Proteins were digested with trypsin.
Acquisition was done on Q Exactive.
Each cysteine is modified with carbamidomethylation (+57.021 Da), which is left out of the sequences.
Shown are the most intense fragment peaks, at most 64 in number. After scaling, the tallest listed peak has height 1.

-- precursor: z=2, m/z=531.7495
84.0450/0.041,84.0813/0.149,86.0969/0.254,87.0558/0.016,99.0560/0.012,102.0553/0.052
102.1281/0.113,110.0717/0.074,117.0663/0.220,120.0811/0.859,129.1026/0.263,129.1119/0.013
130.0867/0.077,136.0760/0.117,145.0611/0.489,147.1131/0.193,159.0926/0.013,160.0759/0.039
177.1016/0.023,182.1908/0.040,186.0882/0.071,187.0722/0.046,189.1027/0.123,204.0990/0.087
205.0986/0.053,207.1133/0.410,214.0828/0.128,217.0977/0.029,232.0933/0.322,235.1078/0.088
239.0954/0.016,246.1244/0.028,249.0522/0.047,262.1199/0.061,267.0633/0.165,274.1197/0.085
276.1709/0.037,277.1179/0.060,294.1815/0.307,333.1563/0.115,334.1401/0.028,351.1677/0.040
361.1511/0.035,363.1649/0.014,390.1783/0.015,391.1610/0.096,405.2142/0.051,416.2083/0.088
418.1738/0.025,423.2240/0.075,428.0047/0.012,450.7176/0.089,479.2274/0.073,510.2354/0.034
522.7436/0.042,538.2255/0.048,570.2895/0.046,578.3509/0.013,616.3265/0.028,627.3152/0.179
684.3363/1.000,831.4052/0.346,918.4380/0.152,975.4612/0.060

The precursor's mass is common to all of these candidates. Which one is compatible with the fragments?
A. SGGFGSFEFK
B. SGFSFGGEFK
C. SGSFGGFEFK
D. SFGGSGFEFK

Which one? C, SGSFGGFEFK. Compare the matched b and y ions: 7 for A, 7 for B, 12 for C and 7 for D.

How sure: 0.99
Explained peaks: immonium E-H2O = 84.0450, immonium K-NH3 = 84.0813, immonium E = 102.0553, a2 = 117.0663, immonium F = 120.0811, y1-H2O = 129.1026, y1-NH3 = 130.0867, b2 = 145.0611, y1 = 147.1131, FG-CO internal = 177.1016, a3 = 204.0990, FG internal = 205.0986, SF-CO internal = 207.1133, b3-H2O = 214.0828, SF-H2O internal = 217.0977, b3 = 232.0933, SF internal = 235.1078, FGG internal = 262.1199, y2-H2O = 276.1709, FE internal = 277.1179, y2 = 294.1815, GFE internal = 334.1401, b4-H2O = 361.1511, GGFE internal = 391.1610, y3-H2O = 405.2142, y7++ = 416.2083, b5-H2O = 418.1738, y3 = 423.2240, y8-H2O++ = 450.7176, y9-H2O++ = 479.2274, precursor-H2O++ = 522.7436, y4 = 570.2895, y5 = 627.3152, y6 = 684.3363, y7 = 831.4052, y8 = 918.4380, y9 = 975.4612